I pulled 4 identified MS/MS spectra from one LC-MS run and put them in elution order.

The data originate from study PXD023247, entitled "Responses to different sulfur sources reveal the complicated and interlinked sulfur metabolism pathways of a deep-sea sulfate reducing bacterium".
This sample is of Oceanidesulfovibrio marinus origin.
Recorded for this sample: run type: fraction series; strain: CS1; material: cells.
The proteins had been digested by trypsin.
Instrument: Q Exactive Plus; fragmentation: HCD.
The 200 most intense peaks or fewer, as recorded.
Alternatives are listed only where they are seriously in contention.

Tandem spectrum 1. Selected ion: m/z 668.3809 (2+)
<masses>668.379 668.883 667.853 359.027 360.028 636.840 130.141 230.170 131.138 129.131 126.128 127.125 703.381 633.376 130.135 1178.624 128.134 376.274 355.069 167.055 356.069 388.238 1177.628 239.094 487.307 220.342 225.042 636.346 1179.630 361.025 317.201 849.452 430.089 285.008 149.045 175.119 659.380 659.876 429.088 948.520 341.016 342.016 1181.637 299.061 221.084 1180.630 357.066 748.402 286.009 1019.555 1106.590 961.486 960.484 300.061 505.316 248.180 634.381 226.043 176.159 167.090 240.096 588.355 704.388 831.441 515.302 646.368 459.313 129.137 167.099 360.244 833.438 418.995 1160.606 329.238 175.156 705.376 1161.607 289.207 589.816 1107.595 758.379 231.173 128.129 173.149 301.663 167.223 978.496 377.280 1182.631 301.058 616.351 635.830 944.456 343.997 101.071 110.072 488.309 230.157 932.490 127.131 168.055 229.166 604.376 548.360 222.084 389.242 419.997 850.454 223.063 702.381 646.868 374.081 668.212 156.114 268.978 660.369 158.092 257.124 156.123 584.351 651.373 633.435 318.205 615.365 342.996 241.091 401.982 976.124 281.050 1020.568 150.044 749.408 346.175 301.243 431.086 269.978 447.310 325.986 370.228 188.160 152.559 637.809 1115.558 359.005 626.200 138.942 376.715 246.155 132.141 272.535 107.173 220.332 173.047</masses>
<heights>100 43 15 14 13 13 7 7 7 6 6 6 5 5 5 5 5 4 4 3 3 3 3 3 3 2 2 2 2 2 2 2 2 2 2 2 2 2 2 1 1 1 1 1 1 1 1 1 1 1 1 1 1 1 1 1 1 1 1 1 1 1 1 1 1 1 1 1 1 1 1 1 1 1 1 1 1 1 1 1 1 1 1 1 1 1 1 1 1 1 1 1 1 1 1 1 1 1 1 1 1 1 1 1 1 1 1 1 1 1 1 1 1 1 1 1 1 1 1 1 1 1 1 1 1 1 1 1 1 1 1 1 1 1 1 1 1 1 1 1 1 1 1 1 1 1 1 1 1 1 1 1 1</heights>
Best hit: (tmt)-SAVTDQEK(tmt) (confidence 0.99)
Modified residues: a TMT 6/10/11-plex tag on the N-terminus and a TMT 6/10/11-plex tag on K8 | Molecular formula: C51[13C]8H100N12[15N]2O20 | Intensity explained: 62% | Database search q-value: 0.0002 | Protein's organism: Oceanidesulfovibrio marinus
Identified fragments: 376.274 = y1, 505.316 = y2, 633.376 = y3, 748.402 = y4, 849.452 = y5, 948.520 = y6, 1019.555 = y7, 317.201 = b1, 388.238 = b2, 487.307 = b3, 588.355 = b4, 703.381 = b5, 831.441 = b6, 960.484 = b7, 615.365 = y3-H2O, 616.351 = y3-NH3, 370.228 = b2-H2O, 289.207 = a1, 360.244 = a2, 459.313 = a3, 932.490 = a7, 668.379 = precursor^2+, 101.071 = Q immonium, 230.170 = intact tag, 126.128 = reporter ion, 127.125 = reporter ion, 127.131 = reporter ion, 128.129 = reporter ion, 128.134 = reporter ion, 129.131 = reporter ion, 129.137 = reporter ion, 130.135 = reporter ion, 130.141 = reporter ion, 131.138 = reporter ion, 132.141 = reporter ion iso1, 231.173 = intact tag iso1, 318.205 = b1 iso1, 377.280 = y1 iso1, 389.242 = b2 iso1, 488.309 = b3 iso1, 634.381 = y3 iso1, 668.883 = precursor^2+ iso1, 704.388 = b5 iso1, 749.408 = y4 iso1, 850.454 = y5 iso1, 961.486 = b7 iso1

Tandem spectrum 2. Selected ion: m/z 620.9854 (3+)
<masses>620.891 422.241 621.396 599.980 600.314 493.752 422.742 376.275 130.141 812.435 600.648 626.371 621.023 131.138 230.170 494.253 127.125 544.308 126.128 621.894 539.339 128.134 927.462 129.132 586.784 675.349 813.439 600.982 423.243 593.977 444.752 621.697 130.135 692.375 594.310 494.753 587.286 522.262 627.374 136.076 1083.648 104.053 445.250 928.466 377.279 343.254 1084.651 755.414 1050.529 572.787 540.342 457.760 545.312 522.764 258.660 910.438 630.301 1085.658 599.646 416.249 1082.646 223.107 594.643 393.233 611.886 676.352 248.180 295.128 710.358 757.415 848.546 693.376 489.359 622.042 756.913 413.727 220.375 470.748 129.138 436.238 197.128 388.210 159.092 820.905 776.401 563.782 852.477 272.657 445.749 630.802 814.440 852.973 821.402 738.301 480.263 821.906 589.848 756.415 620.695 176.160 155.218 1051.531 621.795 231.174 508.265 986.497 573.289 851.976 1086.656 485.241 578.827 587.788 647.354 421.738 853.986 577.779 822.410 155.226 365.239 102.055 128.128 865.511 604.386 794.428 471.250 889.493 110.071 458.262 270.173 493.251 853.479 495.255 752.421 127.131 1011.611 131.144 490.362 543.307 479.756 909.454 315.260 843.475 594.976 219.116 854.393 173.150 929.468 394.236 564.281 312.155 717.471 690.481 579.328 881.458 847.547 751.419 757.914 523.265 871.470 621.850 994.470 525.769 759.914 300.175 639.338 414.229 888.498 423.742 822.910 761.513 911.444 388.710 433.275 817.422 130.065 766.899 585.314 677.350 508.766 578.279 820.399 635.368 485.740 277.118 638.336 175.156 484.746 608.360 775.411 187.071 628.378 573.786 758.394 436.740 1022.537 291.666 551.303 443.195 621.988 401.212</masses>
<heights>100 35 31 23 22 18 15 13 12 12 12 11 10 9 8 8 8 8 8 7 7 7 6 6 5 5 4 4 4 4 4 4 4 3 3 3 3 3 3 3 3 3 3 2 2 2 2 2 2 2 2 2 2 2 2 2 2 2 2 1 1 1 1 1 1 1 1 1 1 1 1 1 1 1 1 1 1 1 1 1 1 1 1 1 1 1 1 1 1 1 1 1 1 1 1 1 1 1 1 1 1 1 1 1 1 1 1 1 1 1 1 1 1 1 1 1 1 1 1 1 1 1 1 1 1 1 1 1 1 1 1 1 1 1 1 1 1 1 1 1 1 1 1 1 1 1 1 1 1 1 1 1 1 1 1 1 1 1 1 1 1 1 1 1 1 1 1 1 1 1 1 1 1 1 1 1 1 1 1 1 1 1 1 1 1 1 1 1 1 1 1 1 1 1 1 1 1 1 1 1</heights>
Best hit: (tmt)-WQMM(ox)INGESYK(tmt) (confidence 0.98)
Modified residues: a TMT 6/10/11-plex tag on the N-terminus, oxidation on M4 and a TMT 6/10/11-plex tag on K11 | Molecular formula: C77[13C]8H131N17[15N]2O23S2 | Intensity explained: 26% | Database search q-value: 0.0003 | Protein's organism: Oceanidesulfovibrio marinus
Identified fragments: 376.275 = y1, 539.339 = y2, 270.173 = y2^2+, 626.371 = y3, 755.414 = y4, 812.435 = y5, 416.249 = b1, 544.308 = b2, 675.349 = b3, 608.360 = y3-H2O, 794.428 = y5-H2O, 909.454 = y6-NH3, 1022.537 = y7-NH3, 871.470 = b5-CH4SO, 647.354 = a3, 102.055 = E immonium, 104.053 = M immonium, 136.076 = Y immonium, 159.092 = W immonium, 230.170 = intact tag, 126.128 = reporter ion, 127.125 = reporter ion, 127.131 = reporter ion, 128.128 = reporter ion, 128.134 = reporter ion, 129.132 = reporter ion, 129.138 = reporter ion, 130.135 = reporter ion, 130.141 = reporter ion, 131.138 = reporter ion, 131.144 = reporter ion, 231.174 = intact tag iso1, 377.279 = y1 iso1, 540.342 = y2 iso1, 545.312 = b2 iso1, 627.374 = y3 iso1, 628.378 = y3 iso2, 676.352 = b3 iso1, 677.350 = b3 iso2, 756.415 = y4 iso1, 813.439 = y5 iso1, 814.440 = y5 iso2
Likely also present: (tmt)-YSASLLK(tmt), charge 2, m/z 620.39; its peaks: 480.263 = b2, 489.359 = y2, 551.303 = b3, 638.336 = b4, 751.419 = b5, 847.547 = y6

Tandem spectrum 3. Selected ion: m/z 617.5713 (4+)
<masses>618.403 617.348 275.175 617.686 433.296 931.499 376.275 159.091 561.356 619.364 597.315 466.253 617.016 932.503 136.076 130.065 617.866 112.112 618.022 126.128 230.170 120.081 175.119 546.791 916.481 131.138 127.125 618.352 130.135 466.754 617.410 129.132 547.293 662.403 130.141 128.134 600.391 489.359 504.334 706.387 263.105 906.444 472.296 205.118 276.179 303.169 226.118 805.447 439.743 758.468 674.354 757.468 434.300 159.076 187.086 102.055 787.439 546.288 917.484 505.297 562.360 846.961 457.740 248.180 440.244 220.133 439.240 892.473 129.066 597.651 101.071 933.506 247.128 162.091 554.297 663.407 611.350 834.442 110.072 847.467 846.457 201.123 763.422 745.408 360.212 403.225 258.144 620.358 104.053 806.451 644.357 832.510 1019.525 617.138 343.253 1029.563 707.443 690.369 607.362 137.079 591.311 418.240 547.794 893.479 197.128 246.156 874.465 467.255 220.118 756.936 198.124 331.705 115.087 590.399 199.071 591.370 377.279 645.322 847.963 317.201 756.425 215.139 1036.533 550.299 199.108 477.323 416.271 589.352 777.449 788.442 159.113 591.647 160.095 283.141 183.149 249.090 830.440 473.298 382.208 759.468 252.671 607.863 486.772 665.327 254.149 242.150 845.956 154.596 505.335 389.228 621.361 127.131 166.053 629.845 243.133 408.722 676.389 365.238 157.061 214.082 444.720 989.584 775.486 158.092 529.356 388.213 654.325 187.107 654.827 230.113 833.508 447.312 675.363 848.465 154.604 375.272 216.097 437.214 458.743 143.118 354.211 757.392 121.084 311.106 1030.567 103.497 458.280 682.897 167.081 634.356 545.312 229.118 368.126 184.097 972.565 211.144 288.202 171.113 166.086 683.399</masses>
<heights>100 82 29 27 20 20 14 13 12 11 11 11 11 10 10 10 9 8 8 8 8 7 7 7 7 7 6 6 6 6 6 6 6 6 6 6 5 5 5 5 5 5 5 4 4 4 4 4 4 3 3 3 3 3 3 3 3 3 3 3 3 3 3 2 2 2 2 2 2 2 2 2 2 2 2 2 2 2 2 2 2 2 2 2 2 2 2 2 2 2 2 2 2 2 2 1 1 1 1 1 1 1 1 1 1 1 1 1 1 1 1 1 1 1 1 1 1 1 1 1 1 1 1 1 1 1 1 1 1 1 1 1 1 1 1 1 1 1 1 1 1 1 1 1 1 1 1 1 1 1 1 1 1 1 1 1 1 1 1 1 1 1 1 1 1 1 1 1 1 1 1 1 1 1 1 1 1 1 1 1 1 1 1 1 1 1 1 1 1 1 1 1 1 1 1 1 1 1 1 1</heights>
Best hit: (tmt)-LEFWSSGSTTM(ox)YGLTGAGK(tmt) (confidence 0.99)
Modified residues: a TMT 6/10/11-plex tag on the N-terminus, oxidation on M11 and a TMT 6/10/11-plex tag on K19 | Molecular formula: C105[13C]8H173N23[15N]2O34S | Intensity explained: 26% | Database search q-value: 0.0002 | Protein's organism: Oceanidesulfovibrio marinus
Identified fragments: 376.275 = y1, 433.296 = y2, 504.334 = y3, 252.671 = y3^2+, 561.356 = y4, 662.403 = y5, 331.705 = y5^2+, 775.486 = y6, 832.510 = y7, 343.253 = b1, 472.296 = b2, 619.364 = b3, 805.447 = b4, 892.473 = b5, 1036.533 = b7, 416.271 = y2-NH3, 757.468 = y6-H2O, 758.468 = y6-NH3, 787.439 = b4-H2O, 874.465 = b5-H2O, 591.370 = a3, 777.449 = a4, 230.113 = int. TGA, 368.126 = int. M(ox)YG, 102.055 = E immonium, 104.053 = M immonium, 120.081 = F immonium, 136.076 = Y immonium, 159.091 = W immonium, 230.170 = intact tag, 126.128 = reporter ion, 127.125 = reporter ion, 127.131 = reporter ion, 128.134 = reporter ion, 129.132 = reporter ion, 130.135 = reporter ion, 130.141 = reporter ion, 131.138 = reporter ion, 121.084 = F immonium iso1, 137.079 = Y immonium iso1, 160.095 = W immonium iso1, 377.279 = y1 iso1, 434.300 = y2 iso1, 473.298 = b2 iso1, 505.335 = y3 iso1, 562.360 = y4 iso1, 663.407 = y5 iso1, 759.468 = y6-NH3 iso1, 788.442 = b4-H2O iso1, 806.451 = b4 iso1, 833.508 = y7 iso1, 893.479 = b5 iso1

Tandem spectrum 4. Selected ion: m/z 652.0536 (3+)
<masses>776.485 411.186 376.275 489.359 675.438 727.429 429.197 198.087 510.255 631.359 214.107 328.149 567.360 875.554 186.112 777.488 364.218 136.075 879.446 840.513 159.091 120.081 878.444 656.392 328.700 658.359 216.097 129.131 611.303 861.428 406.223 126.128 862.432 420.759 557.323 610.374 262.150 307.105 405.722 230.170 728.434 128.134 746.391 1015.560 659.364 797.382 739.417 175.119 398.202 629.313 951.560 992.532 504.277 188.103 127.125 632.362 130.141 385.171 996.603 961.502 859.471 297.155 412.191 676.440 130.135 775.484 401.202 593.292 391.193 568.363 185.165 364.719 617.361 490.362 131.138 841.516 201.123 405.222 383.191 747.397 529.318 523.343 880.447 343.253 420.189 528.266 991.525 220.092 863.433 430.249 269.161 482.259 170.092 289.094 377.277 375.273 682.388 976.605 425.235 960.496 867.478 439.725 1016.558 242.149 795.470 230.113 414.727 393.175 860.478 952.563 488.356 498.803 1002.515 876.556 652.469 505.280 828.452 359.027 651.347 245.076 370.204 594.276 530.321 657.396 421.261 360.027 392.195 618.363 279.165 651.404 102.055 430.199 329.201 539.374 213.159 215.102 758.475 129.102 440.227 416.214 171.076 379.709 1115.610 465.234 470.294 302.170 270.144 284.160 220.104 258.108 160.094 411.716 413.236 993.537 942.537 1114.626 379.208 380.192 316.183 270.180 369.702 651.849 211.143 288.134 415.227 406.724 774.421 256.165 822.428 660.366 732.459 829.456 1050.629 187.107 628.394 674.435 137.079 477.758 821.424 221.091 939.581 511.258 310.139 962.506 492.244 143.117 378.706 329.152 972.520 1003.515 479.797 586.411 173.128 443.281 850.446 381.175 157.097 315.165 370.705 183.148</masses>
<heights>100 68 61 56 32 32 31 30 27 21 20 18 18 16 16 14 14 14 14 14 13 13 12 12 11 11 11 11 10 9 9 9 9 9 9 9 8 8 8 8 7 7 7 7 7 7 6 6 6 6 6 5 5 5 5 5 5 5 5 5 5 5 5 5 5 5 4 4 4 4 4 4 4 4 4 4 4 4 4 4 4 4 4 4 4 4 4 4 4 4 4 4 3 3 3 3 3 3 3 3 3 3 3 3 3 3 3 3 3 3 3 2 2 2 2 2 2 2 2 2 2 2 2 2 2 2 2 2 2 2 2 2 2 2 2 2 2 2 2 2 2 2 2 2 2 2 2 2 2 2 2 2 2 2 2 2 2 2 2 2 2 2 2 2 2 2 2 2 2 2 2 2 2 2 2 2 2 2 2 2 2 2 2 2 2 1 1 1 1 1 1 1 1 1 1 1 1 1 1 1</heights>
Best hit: (tmt)-NVNVAIVGVLDPM(ox)VIR (confidence 0.90)
Modified residues: a TMT 6/10/11-plex tag on the N-terminus and oxidation on M13 | Molecular formula: C84[13C]4H153N22[15N]O24S | Intensity explained: 19% | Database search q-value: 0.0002 | Protein's organism: Oceanidesulfovibrio marinus
Identified fragments: 175.119 = y1, 631.359 = y5, 316.183 = y5^2+, 746.391 = y6, 859.471 = y7, 1015.560 = y9, 1114.626 = y10, 443.281 = b2, 557.323 = b3, 656.392 = b4, 727.429 = b5, 840.513 = b6, 939.581 = b7, 996.603 = b8, 567.360 = y5-CH4SO, 682.388 = y6-CH4SO, 795.470 = y7-CH4SO, 951.560 = y9-CH4SO, 1050.629 = y10-CH4SO, 628.394 = a4, 230.170 = intact tag, 126.128 = reporter ion, 127.125 = reporter ion, 128.134 = reporter ion, 129.131 = reporter ion, 130.135 = reporter ion, 130.141 = reporter ion, 131.138 = reporter ion, 568.363 = y5-CH4SO iso1, 632.362 = y5 iso1, 657.396 = b4 iso1, 728.434 = b5 iso1, 747.397 = y6 iso1, 841.516 = b6 iso1, 860.478 = y7 iso1, 952.563 = y9-CH4SO iso1, 1016.558 = y9 iso1
Likely also present: (tmt)-EAVEYGLVDEILESR, charge 3, m/z 651.01; its peaks: 262.150 = y2, 391.193 = y3, 430.249 = b2, 504.277 = y4, 529.318 = b3, 617.361 = y5, 658.359 = b4, 821.424 = b5, 861.428 = y7, 878.444 = b6, 960.496 = y8, 991.525 = b7